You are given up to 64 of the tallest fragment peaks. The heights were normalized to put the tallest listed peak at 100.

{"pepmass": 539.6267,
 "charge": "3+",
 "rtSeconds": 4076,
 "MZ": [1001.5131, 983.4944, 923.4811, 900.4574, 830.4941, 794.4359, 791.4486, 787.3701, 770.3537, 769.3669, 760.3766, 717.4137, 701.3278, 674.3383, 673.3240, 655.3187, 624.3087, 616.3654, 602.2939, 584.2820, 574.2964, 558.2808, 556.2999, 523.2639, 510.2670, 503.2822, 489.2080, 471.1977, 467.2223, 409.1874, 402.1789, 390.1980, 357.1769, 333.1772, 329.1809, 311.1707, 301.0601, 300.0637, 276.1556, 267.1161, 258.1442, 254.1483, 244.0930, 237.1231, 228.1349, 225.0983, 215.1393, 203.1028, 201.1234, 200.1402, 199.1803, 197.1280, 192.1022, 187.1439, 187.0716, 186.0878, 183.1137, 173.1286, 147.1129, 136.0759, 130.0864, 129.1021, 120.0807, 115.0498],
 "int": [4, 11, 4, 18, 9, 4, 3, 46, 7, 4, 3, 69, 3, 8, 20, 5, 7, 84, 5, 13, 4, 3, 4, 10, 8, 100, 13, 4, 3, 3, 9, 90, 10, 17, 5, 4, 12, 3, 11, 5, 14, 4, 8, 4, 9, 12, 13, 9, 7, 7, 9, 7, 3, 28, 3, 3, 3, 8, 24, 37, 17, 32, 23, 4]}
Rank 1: YTHSLANLTLLGGEK
Confidence: 99%
PTMs: none; Calculated mass: 1615.8570 Da; Mass error: +0.8 ppm; Intensity explained: 86%; From protein: DUF262 domain-containing protein (F7218_02765, A0A7K1NZI4); Location: 513-527; Organism: Helicobacter pylori; Observed mass: 1615.858 Da; Order taken from the database: Y1-H3
What each peak is: 503.2822 = y5 | 390.1980 = y4 | 616.3654 = y6 | 717.4137 = y7 | 787.3701 = b7 | 136.0759 = immonium Y | 129.1021 = y1-H2O | 187.1439 = internal-LT-CO | 147.1129 = y1 | 673.3240 = b6 | 900.4574 = b8 | 130.0864 = y1-NH3 | 333.1772 = y3 | 258.1442 = y2-H2O | 489.2080 = b4 | 584.2820 = b5-H2O | 215.1393 = internal-LT | 225.0983 = internal-HS | 276.1556 = y2 | 983.4944 = b9-H2O | 357.1769 = internal-LGGE | 228.1349 = internal-NL | 402.1789 = b3 | 830.4941 = y8 | 173.1286 = internal-SL-CO | 244.0930 = internal-GGE | 201.1234 = internal-SL | 197.1280 = internal-LT-H2O | 770.3537 = b7-NH3 | 200.1402 = internal-NL-CO | 329.1809 = internal-NLT | 602.2939 = b5 | 655.3187 = b6-H2O | 769.3669 = b7-H2O | 1001.5131 = b9 | 471.1977 = b4-H2O | 237.1231 = a2 | 115.0498 = internal-GG | 574.2964 = a5 | 311.1707 = internal-NLT-H2O | 187.0716 = internal-GE | 186.0878 = internal-AN | 183.1137 = internal-SL-H2O

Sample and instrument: The sample: organism: Helicobacter pylori. The digest was prepared with trypsin.